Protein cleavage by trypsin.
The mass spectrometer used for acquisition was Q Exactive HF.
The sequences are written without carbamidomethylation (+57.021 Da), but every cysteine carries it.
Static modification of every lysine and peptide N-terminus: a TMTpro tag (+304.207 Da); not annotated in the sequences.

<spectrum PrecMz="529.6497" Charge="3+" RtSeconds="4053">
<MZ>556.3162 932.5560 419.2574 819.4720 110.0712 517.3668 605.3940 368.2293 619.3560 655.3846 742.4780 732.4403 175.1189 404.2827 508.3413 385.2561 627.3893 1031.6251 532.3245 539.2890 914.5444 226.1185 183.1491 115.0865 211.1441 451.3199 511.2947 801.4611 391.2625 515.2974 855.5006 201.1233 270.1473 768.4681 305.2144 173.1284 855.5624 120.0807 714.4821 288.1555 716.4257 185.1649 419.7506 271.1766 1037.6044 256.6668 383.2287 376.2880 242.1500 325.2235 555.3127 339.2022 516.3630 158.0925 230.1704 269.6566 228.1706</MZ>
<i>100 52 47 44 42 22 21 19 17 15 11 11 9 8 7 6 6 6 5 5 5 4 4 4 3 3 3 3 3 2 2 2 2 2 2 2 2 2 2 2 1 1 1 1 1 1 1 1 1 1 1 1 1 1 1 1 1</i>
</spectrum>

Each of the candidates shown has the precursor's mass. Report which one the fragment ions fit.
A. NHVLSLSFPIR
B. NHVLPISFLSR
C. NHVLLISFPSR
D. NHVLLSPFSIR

Candidate A: NHVLSLSFPIR. Per candidate, the matched b and y ions number 13 for A, 8 for B, 8 for C and 9 for D.

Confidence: 99%
Interpreted peaks:
* 110.0712 = Imm-H
* 120.0807 = Imm-F
* 158.0925 = y1-NH3
* 173.1284 = LS-CO internal
* 175.1189 = y1
* 183.1491 = PI-CO internal
* 201.1233 = LS internal
* 211.1441 = PI internal
* 269.6566 = b2-H2O^2
* 270.1473 = b2-NH3^2
* 271.1766 = y2-NH3
* 288.1555 = SLS internal
* 305.2144 = whole tag
* 368.2293 = y3-NH3
* 385.2561 = y3
* 391.2625 = a1
* 419.2574 = b1
* 515.2974 = y4-NH3
* 532.3245 = y4
* 539.2890 = b2-NH3
* 556.3162 = b2
* 619.3560 = y5
* 627.3893 = a3
* 655.3846 = b3
* 732.4403 = y6
* 768.4681 = b4
* 801.4611 = y7-H2O
* 819.4720 = y7
* 855.5006 = b5
* 914.5444 = y8-H2O
* 932.5560 = y8
* 1031.6251 = y9
* 1037.6044 = b7-H2O